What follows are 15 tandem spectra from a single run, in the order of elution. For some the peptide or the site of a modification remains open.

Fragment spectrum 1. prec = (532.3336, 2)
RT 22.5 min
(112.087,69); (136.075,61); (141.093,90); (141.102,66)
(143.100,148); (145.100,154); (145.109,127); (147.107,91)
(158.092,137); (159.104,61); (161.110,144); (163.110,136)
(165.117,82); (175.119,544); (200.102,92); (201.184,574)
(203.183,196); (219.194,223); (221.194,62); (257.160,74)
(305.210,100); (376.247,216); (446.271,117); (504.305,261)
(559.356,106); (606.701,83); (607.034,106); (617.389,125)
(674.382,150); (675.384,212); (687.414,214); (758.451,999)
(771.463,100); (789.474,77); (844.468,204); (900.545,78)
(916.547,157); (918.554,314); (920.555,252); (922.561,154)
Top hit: [+304.2054]-AQIATVR with an M+1 precursor (near certain)
Elemental formula: C39[13C]7H83N14[15N]O13
Neutral mass: 1062.653 Da (M+1 peak)
Matched peaks: 175.119 y1; 504.305 b2; 376.247 b1; 687.414 y6; 158.092 y1-NH3; 617.389 b3; 446.271 y4; 559.356 y5; 771.463 b5-H2O; 305.210 cleaved tag; 789.474 b5; 257.160 y2-NH3; 112.087 imm. R-NH3

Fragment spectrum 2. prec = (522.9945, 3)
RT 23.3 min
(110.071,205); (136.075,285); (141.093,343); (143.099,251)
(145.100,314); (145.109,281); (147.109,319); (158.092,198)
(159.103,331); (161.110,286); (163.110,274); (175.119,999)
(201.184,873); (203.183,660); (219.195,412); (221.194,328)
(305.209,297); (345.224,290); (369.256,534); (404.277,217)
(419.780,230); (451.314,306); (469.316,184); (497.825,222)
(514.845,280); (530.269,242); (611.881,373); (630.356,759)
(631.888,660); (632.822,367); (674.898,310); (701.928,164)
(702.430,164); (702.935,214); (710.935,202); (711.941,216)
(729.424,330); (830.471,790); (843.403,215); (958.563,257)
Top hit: [+304.2054]-K[+304.2054]TVGVEVAR (near certain)
Elemental formula: C55[13C]14H123N19[15N]2O19
Neutral mass: 1565.962 Da
Matched peaks: 175.119 y1; 830.471 y8; 630.356 y6; 369.256 b1^2; 611.881 b6^2; 729.424 y7; 305.209 cleaved tag; 345.224 y3; 419.780 b2^2; 497.825 b4^2; 158.092 y1-NH3; 469.316 b3^2

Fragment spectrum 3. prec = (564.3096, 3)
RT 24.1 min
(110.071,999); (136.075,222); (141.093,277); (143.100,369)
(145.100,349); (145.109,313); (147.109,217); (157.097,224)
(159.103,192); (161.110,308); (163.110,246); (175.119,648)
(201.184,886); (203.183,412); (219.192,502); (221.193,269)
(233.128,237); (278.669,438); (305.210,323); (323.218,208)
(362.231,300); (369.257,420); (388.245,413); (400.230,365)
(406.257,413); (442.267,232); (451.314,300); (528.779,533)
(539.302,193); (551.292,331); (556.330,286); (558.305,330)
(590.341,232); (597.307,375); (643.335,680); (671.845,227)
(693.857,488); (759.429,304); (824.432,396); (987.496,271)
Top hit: [+304.2054]-TPSPYGIDRPQR (very likely)
Elemental formula: C67[13C]7H119N22[15N]O22
Neutral mass: 1689.907 Da
Matched peaks: 643.335 y11^2; 175.119 y1; 278.669 y4^2; 406.257 b1; 824.432 y7-NH3; 400.230 y3; 551.292 y9^2; 558.305 prec-H2O^3; 305.210 cleaved tag; 556.330 y4; 987.496 y8-NH3; 590.341 b3; 136.075 imm. Y; 539.302 y4-NH3

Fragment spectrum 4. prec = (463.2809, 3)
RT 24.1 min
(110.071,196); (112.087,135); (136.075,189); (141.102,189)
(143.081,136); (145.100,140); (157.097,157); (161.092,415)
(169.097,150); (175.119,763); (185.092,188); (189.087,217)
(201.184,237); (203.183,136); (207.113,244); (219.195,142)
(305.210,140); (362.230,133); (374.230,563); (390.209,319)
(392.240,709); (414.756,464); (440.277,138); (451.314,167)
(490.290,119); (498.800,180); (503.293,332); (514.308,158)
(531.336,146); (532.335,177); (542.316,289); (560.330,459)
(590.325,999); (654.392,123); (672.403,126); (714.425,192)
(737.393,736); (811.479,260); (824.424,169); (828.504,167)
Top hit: [+304.2054]-SPAPSIISRR (likely)
Neutral mass: 1386.821 Da
Matched peaks: 175.119 y1; 392.240 b1; 414.756 y7^2; 560.330 b3; 811.479 y7-NH3; 714.425 y6-NH3; 498.800 y9^2; 532.335 a3; 828.504 y7; 514.308 y4-NH3; 531.336 y4; 305.210 cleaved tag; 112.087 imm. R-NH3; 654.392 internal PSIISR; 490.290 y9-NH3^2

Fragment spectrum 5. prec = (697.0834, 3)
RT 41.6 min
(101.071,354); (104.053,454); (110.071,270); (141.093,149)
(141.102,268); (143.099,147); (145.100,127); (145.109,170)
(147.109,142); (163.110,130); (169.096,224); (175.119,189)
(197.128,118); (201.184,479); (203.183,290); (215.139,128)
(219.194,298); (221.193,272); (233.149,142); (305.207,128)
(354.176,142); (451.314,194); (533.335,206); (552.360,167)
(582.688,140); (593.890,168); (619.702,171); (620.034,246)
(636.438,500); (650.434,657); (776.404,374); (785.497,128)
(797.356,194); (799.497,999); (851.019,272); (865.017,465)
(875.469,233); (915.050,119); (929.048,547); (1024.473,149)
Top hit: [+304.2054]-K[+304.2054]RPVPIPGSGMQLT (likely)
Neutral mass: 2088.228 Da
Matched peaks: 799.497 b10^2; 650.434 b6^2; 929.048 b12^2; 865.017 b11^2; 104.053 imm. M; 101.071 imm. Q; 593.890 b5^2; 233.149 y2; 215.139 y2-H2O

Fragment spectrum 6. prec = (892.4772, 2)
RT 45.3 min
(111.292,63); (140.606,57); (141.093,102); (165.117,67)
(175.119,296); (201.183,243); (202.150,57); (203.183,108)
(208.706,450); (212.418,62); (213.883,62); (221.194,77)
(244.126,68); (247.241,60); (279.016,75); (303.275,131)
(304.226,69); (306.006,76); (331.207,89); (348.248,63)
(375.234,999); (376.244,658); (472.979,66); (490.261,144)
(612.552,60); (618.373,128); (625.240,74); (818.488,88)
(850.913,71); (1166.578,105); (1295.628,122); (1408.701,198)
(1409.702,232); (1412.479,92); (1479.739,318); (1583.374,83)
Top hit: [+304.2054]-AIETVQSNFN[+0.9840]TVR (near certain)
Elemental formula: C70[13C]7H126N21[15N]O26
Neutral mass: 1782.940 Da
Matched peaks: 375.234 y3; 376.244 b1; 175.119 y1; 1409.702 b10; 1408.701 y12; 490.261 y4; 618.373 b3; 1295.628 y11; 1166.578 y10; 818.488 b5; 348.248 a1

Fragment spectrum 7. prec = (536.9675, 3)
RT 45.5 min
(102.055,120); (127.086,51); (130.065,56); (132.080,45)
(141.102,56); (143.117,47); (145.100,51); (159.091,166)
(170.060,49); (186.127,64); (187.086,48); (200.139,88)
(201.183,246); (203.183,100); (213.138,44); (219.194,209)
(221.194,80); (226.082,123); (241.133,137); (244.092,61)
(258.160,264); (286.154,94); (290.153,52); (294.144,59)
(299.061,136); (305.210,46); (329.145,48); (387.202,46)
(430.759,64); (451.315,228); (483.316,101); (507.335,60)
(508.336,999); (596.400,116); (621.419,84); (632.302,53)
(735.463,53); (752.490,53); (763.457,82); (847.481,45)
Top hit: WVTSTGIENIGK[+304.2054] (near certain)
Elemental formula: C65[13C]7H117N18[15N]O22
Neutral mass: 1607.881 Da
Matched peaks: 508.336 y2; 258.160 a2; 451.315 y1; 159.091 imm. W; 226.082 internal EN-H2O; 102.055 imm. E; 286.154 b2; 621.419 y3; 244.092 internal EN; 632.302 b6; 735.463 y4; 387.202 b3; 305.210 cleaved tag; 847.481 y5-NH3

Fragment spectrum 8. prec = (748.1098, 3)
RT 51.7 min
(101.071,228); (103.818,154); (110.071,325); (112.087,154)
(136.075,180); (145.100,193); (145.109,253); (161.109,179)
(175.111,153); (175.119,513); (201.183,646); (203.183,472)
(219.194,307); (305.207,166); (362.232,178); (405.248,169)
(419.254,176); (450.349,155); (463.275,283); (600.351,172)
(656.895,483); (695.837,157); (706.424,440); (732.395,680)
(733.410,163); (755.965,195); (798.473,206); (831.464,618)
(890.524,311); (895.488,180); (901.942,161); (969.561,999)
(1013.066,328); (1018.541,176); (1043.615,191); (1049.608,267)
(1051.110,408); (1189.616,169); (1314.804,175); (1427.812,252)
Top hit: [+304.2054]-GTPVRPTSVLVVGATGTLGR (very likely)
Elemental formula: C91[13C]7H172N29[15N]O29
Neutral mass: 2241.308 Da
Matched peaks: 732.395 y8; 831.464 y9; 175.119 y1; 656.895 b10^2; 706.424 b11^2; 890.524 y18^2; 463.275 b2; 1427.812 y15; 798.473 b5-NH3; 755.965 b12^2; 1043.615 y11; 362.232 b1; 600.351 b9^2; 112.087 imm. R-NH3

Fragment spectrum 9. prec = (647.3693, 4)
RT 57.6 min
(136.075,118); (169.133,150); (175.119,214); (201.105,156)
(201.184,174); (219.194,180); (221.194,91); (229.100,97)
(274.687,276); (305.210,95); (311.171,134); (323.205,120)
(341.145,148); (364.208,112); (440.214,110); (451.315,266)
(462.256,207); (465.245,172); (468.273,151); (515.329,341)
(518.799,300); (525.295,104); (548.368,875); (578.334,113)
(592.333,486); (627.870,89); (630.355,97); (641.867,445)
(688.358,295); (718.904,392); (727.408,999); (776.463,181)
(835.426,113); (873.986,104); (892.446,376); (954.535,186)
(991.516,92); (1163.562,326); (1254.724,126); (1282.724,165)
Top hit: [+304.2054]-GPGRNHLFVPGPVNIPDQVIR (near certain)
Elemental formula: C110[13C]7H188N35[15N]O30
Neutral mass: 2585.448 Da
Matched peaks: 727.408 y6; 592.333 b8^2; 641.867 b9^2; 718.904 b11^2; 515.329 y4; 518.799 b7^2; 175.119 y1; 462.256 b6^2; 954.535 y8; 465.245 internal PGPVN; 1282.724 b9; 341.145 internal PDQ; 311.171 internal PVN; 364.208 y6^2; 440.214 internal NIPD; 873.986 b14^2; 630.355 y5; 305.210 cleaved tag

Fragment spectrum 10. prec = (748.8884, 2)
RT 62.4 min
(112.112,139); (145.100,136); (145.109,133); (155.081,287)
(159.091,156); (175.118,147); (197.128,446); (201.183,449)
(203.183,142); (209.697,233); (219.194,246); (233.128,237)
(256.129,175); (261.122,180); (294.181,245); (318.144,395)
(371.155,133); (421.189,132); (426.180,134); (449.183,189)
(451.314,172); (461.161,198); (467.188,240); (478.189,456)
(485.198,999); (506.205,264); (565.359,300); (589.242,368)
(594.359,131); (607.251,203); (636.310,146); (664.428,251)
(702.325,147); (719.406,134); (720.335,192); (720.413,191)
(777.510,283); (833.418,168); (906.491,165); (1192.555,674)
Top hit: [+304.2054]-STINWIPC[+45.9877]GR (likely)
Neutral mass: 1495.762 Da
Matched peaks: 478.189 y4; 461.161 y4-NH3; 720.413 b4; 906.491 b5; 159.091 imm. W; 175.118 y1

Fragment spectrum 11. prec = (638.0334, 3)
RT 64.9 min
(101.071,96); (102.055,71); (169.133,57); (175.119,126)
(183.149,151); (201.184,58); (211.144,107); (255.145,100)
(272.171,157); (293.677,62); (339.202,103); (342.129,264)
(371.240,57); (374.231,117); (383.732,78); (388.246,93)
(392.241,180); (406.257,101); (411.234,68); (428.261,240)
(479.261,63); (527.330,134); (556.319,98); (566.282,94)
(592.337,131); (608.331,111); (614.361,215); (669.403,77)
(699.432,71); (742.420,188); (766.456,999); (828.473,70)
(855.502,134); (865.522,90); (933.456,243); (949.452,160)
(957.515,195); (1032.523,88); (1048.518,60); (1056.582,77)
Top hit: [+304.2054]-TWPEDLVPLQPVGR with an M+1 precursor (very likely)
Elemental formula: C81[13C]7H139N22[15N]O24
Neutral mass: 1911.078 Da (M+1 peak)
Matched peaks: 766.456 y7; 342.129 internal PED; 933.456 b5; 428.261 y4; 183.149 internal PL-CO; 592.337 b2; 175.119 y1; 211.144 internal PL; 339.202 internal PLQ; 406.257 b1; 556.319 y5; 101.071 imm. Q; 865.522 y8; 383.732 y7^2; 669.403 y6; 102.055 imm. E; 411.234 y4-NH3
Likely interfering peptide: [+304.2054]-SPPIEEVIQSGVVPR (3+, m/z 637.70): 272.171 y2; 371.240 y3; 527.330 y5; 614.361 y6; 699.432 b4; 742.420 y7; 828.473 b5; 855.502 y8; 957.515 b6; 1056.582 b7

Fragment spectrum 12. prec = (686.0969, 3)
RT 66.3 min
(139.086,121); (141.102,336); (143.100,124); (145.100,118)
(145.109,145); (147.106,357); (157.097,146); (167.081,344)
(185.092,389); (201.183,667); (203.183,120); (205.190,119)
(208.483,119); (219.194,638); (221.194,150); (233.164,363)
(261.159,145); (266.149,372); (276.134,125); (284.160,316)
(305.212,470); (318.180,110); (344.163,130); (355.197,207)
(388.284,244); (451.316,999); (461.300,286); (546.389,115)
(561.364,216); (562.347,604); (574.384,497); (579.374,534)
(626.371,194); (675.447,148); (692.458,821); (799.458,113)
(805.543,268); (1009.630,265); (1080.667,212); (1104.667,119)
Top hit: FLK[+304.2054]PSVAGFLLQK[+304.2054] (near certain)
Elemental formula: C85[13C]14H162N22[15N]2O22
Neutral mass: 2055.269 Da
Matched peaks: 451.316 y1; 692.458 y3; 562.347 y2-NH3; 579.374 y2; 305.212 cleaved tag; 266.149 internal PSV-H2O; 233.164 a2; 284.160 internal PSV; 805.543 y4; 1009.630 y6; 561.364 y2-H2O; 1080.667 y7; 355.197 internal PSVA; 626.371 b9^2; 675.447 b3-H2O; 261.159 b2; 276.134 internal AGF; 1104.667 b8; 318.180 internal GFL

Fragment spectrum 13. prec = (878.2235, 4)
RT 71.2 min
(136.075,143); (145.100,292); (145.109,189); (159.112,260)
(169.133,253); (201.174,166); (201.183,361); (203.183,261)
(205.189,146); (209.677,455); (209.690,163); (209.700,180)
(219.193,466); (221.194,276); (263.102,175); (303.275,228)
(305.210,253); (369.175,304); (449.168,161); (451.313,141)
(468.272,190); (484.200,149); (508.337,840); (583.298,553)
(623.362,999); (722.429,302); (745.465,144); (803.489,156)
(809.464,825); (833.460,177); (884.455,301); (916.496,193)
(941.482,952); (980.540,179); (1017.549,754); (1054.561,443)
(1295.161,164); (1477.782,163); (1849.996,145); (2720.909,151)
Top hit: [+304.2054]-YDSTLGIFDADVK[+304.2054]PVGDN[+0.9840]AISVDGK[+304.2054] (likely); [+304.2054]-YDSTLGIFDADVK[+304.2054]PVGDNAISVDGK[+304.2054] with an M+1 precursor (long shot)
Neutral mass: 3508.865 Da
Matched peaks (first sequence): 623.362 y3; 941.482 b6; 508.337 y2; 809.464 y5; 1017.549 b13^2; 583.298 b2; 1054.561 b7; 369.175 internal PVGD; 722.429 y4; 884.455 b5; 305.210 cleaved tag; 468.272 b1; 263.102 internal FD; 484.200 internal PVGDN[+0.9840]; 136.075 imm. Y; 451.313 y1

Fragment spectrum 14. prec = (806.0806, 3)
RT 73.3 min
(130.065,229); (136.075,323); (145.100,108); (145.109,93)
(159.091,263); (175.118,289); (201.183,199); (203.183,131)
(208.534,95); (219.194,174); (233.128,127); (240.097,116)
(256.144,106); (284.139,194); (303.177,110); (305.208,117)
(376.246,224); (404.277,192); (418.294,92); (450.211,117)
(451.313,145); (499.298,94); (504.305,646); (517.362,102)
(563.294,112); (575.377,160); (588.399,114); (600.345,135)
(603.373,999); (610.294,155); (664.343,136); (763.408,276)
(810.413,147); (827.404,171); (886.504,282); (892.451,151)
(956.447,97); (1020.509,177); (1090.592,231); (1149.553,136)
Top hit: [+304.2054]-AQVPWFGIEQEYTLM[+15.9949]QR (near certain)
Elemental formula: C103[13C]7H166N27[15N]O31S
Neutral mass: 2415.220 Da
Matched peaks: 603.373 b3; 504.305 b2; 136.075 imm. Y; 175.118 y1; 886.504 b5; 763.408 y6-CH4SO; 159.091 imm. W; 1090.592 b7; 376.246 b1; 284.139 internal PW; 1020.509 y8-CH4SO; 827.404 y6; 575.377 a3; 892.451 y7-CH4SO; 664.343 y5; 1149.553 y9-CH4SO; 600.345 y5-CH4SO; 450.211 y3; 563.294 y4; 303.177 y2; 256.144 internal PW-CO; 956.447 y7; 499.298 y4-CH4SO

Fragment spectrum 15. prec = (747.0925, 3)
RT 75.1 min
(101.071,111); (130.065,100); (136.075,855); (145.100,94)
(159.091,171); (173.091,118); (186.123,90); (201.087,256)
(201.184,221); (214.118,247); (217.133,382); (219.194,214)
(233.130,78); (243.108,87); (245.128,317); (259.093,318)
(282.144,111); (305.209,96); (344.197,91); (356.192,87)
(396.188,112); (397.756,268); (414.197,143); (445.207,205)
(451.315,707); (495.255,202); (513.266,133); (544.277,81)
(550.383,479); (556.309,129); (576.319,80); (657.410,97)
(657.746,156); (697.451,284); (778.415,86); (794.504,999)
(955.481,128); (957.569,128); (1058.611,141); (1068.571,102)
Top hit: EAVNVSLQNLLTYPFVK[+304.2054] (near certain)
Elemental formula: C97[13C]7H167N24[15N]O29
Neutral mass: 2238.256 Da
Matched peaks: 794.504 y4; 136.075 imm. Y; 451.315 y1; 550.383 y2; 217.133 internal PF-CO; 245.128 internal PF; 697.451 y3; 397.756 y4^2; 201.087 b2; 214.118 internal VN; 495.255 b5-H2O; 414.197 b4; 1058.611 y6; 513.266 b5; 955.481 b9; 957.569 y5; 173.091 a2; 396.188 b4-H2O; 101.071 imm. Q; 282.144 b3-H2O; 1068.571 b10; 305.209 cleaved tag; 344.197 internal PFV; 186.123 internal VN-CO; 356.192 internal LQN; 243.108 internal QN

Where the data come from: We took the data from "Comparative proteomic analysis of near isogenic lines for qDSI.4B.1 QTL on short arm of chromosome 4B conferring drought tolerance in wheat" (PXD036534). In terms of species, the sample is from Triticum aestivum. Near-isogenic wheat lines differing at the drought tolerance QTL qDSI.4B.1 on chromosome 4BS (tolerant versus susceptible isolines) were grown under well-watered or drought stress conditions, and flag leaves were sampled 7 days after anthesis. Leaf proteomes were compared by iTRAQ 8-plex labelling to find proteins behind the tolerance, with three biological replicates. Flag leaf protein extracted in SDS buffer, chloroform/methanol precipitated, trypsin digested, reduced/alkylated (TCEP/MMTS), iTRAQ 8-plex labelled and pooled; high-pH C18 fractionation into 12 fractions; nanoLC C18 on Q Exactive HF, data-dependent MS/MS. Experimental condition: strain: near-isogenic line pair qDSI.4B.1-8; material: flag leaf; time: 7 days after anthesis; fraction: 8. Digestion protease: trypsin. Run on Q Exactive HF.